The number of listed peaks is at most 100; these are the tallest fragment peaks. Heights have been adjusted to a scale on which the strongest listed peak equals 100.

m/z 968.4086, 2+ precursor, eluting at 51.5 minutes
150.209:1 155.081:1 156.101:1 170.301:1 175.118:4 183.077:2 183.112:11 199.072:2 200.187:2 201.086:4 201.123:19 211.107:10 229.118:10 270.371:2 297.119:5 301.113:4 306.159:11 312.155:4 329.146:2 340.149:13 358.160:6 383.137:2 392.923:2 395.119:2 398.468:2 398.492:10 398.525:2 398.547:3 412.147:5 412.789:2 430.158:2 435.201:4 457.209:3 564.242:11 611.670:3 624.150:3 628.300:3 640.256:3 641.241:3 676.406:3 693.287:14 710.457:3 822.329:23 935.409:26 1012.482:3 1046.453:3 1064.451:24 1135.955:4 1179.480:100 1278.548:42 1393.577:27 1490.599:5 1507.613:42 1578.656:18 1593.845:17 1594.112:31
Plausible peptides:
1) EVEANDVDEIEEEEMR (confidence 99%)
Modifications: none; Molecular formula: C77H122N20O36S; Matched intensity: 76%; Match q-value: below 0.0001; Source protein: Cofilin, actophorin, putative (G4LX89); Location: 116-131; Protein's organism: Schistosoma mansoni; Neutral mass: 1934.803 Da
What each peak is: y9 at 1179.480 | y12 at 1507.613 | y10 at 1278.548 | y11 at 1393.577 | y7 at 935.409 | y8 at 1064.451 | y6 at 822.329 | a2 at 201.123 | y13 at 1578.656 | y5 at 693.287 | b3-H2O at 340.149 | y2 at 306.159 | y4 at 564.242 | b2-H2O at 211.107 | b2 at 229.118 | b3 at 358.160 | y12-NH3 at 1490.599 | EA internal at 201.086 | y1 at 175.118 | y3 at 435.201 | AND internal at 301.113 | b6-NH3 at 641.241 | b6-H2O at 640.256 | EAND internal at 430.158 | NDV internal at 329.146 | EA-H2O internal at 183.077

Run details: The sample under study is from Schistosoma mansoni. Recorded for this sample: material: esophageal fragment of adult worm; time: adult, 45 days after mouse infection. The proteins had been digested by trypsin. Measurements were performed with Q Exactive HF as the instrument.